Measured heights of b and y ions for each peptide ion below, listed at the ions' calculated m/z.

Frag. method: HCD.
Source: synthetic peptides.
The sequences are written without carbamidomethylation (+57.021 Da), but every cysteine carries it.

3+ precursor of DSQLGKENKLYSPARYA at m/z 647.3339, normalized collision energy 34
203.066 [20] <b2>
253.118 [3] <y2>
289.158 [15] <y5 2+>
315.166 [5] <b6 2+>
331.125 [33] <b3>
332.674 [2] <y6 2+>
409.219 [4] <y3>
444.209 [8] <b4>
480.257 [6] <y4>
500.757 [2] <b9 2+>
534.795 [5] <y9 2+>
557.299 [28] <b10 2+>
577.309 [68] <y5>
591.817 [2] <y10 2+>
629.325 [3] <b6>
638.830 [4] <b11 2+>
656.338 [3] <y11 2+>
664.341 [78] <y6>
720.386 [4] <y12 2+>
748.896 [22] <y13 2+>
758.368 [5] <b7>
805.438 [14] <y14 2+>
827.405 [100] <y7>
869.468 [2] <y15 2+>
872.411 [4] <b8>
940.489 [27] <y8>
1000.506 [3] <b9>
1068.584 [3] <y9>
1182.627 [3] <y10>

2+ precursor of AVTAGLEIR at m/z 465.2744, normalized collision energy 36
171.113 [48] <b2>
175.119 [27] <y1>
265.668 [1] <y4 2+>
272.160 [8] <b3>
288.203 [53] <y2>
294.179 [1] <y5 2+>
329.698 [1] <y6 2+>
343.198 [4] <b4>
400.219 [4] <b5>
417.246 [13] <y3>
513.303 [1] <b6>
530.330 [11] <y4>
587.351 [94] <y5>
658.388 [52] <y6>
759.436 [100] <y7>
858.504 [1] <y8>

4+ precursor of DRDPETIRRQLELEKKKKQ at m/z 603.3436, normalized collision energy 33
147.076 [100] <y1>
272.135 [5] <b2>
275.171 [23] <y2>
387.162 [49] <b3>
403.266 [3] <y3>
503.930 [5] <b12 3+>
541.625 [4] <b13 3+>
584.639 [4] <b14 3+>
600.039 [9] <y14 3+>
613.258 [8] <b5>
670.036 [24] <b16 3+>
675.404 [40] <y16 3+>
712.734 [34] <b17 3+>
713.746 [9] <y17 3+>
755.433 [16] <b18 3+>

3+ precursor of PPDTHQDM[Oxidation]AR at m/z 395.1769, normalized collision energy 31
175.119 [36] <y1>
195.113 [2] <b2>
246.156 [13] <y2>
274.627 [3] <b5 2+>
310.140 [19] <b3>
338.656 [4] <b6 2+>
387.172 [35] <y6 2+>
393.191 [18] <y3>
396.170 [12] <b7 2+>
411.187 [4] <b4>
437.695 [61] <y7 2+>
495.209 [32] <y8 2+>
508.218 [26] <y4>
543.735 [100] <y9 2+>
548.246 [11] <b5>
636.277 [55] <y5>
773.336 [16] <y6>
874.384 [5] <y7>
989.411 [5] <y8>

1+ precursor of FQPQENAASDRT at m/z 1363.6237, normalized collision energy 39
276.134 [40] <b2>
276.167 [100] <y2>
391.194 [6] <y3>
478.226 [9] <y4>
549.263 [9] <y5>
620.300 [13] <y6>
734.343 [33] <y7>
1088.497 [14] <y10>

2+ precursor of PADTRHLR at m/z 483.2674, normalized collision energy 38
169.097 [12] <b2>
175.119 [48] <y1>
284.124 [5] <b3>
288.203 [4] <y2>
341.709 [100] <y5 2+>
425.262 [15] <y3>
434.741 [4] <y7 2+>
541.273 [8] <b5>
678.332 [6] <b6>
791.416 [7] <b7>

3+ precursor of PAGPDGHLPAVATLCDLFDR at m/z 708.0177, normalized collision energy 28
169.097 [32] <b2>
175.119 [16] <y1>
226.119 [11] <b3>
290.146 [8] <y2>
316.643 [26] <b7 2+>
373.185 [24] <b8 2+>
413.182 [13] <y6 2+>
421.711 [8] <b9 2+>
437.214 [16] <y3>
438.198 [10] <b5>
457.230 [66] <b10 2+>
469.724 [15] <y7 2+>
506.764 [59] <b11 2+>
520.247 [12] <y8 2+>
542.283 [52] <b12 2+>
550.298 [20] <y4>
555.766 [4] <y9 2+>
592.807 [34] <b13 2+>
605.300 [4] <y10 2+>
632.279 [26] <b7>
649.349 [9] <b14 2+>
665.325 [34] <y5>
689.345 [52] <y12 2+>
729.364 [5] <b15 2+>
745.363 [77] <b8>
745.887 [5] <y13 2+>
786.877 [8] <b16 2+>
825.356 [100] <y6>
842.416 [3] <b9>
842.927 [3] <y15 2+>
843.419 [7] <b17 2+>
913.453 [30] <b10>
938.440 [40] <y7>
948.967 [6] <y17 2+>
977.478 [24] <y18 2+>
1012.521 [17] <b11>
1012.997 [12] <y19 2+>
1039.488 [47] <y8>
1083.558 [13] <b12>
1110.525 [41] <y9>
1184.606 [6] <b13>
1209.593 [10] <y10>
1280.630 [4] <y11>
1377.683 [20] <y12>

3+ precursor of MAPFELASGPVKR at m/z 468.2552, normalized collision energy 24
175.119 [2] <y1>
203.085 [16] <b2>
250.171 [1] <y4 2+>
278.682 [1] <y5 2+>
322.198 [1] <y6 2+>
357.716 [1] <y7 2+>
414.259 [4] <y8 2+>
478.780 [15] <y9 2+>
499.335 [4] <y4>
552.314 [21] <y10 2+>
556.357 [5] <y5>
600.840 [100] <y11 2+>
636.359 [20] <y12 2+>
643.389 [8] <y6>
714.426 [7] <y7>
827.510 [6] <y8>
956.552 [5] <y9>

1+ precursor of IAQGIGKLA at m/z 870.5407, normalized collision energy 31
185.128 [7] <b2>
313.187 [16] <b3>
331.234 [19] <y3>
370.208 [100] <b4>
388.255 [56] <y4>
483.293 [31] <b5>
501.340 [8] <y5>
558.361 [32] <y6>
668.409 [34] <b7>
757.457 [20] <y8>
781.493 [85] <b8>

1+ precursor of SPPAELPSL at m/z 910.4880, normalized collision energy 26
185.092 [4] <b2>
219.134 [1] <y2>
282.145 [2] <b3>
316.187 [10] <y3>
353.182 [3] <b4>
429.271 [8] <y4>
482.225 [17] <b5>
558.313 [1] <y5>
595.309 [100] <b6>
692.361 [4] <b7>
726.403 [7] <y7>
779.393 [4] <b8>
823.456 [5] <y8>

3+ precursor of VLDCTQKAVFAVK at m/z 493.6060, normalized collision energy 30
147.113 [14] <y1>
213.160 [8] <b2>
246.181 [7] <y2>
317.218 [4] <y3>
328.187 [1] <b3>
458.731 [1] <b8 2+>
464.287 [7] <y4>
496.300 [4] <y9 2+>
563.355 [3] <y5>
576.316 [25] <y10 2+>
633.829 [100] <y11 2+>
690.371 [82] <y12 2+>
762.487 [6] <y7>
890.546 [5] <y8>
916.456 [3] <b8>
991.594 [6] <y9>
1151.624 [1] <y10>
1233.630 [2] <b11>

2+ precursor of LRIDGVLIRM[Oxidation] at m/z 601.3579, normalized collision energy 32
166.053 [100] <y1>
270.192 [15] <b2>
498.303 [90] <b4>
518.835 [66] <b9 2+>
548.323 [11] <y4>
654.393 [30] <b6>
704.412 [47] <y6>
767.477 [52] <b7>
819.439 [15] <y7>
880.561 [27] <b8>
932.523 [29] <y8>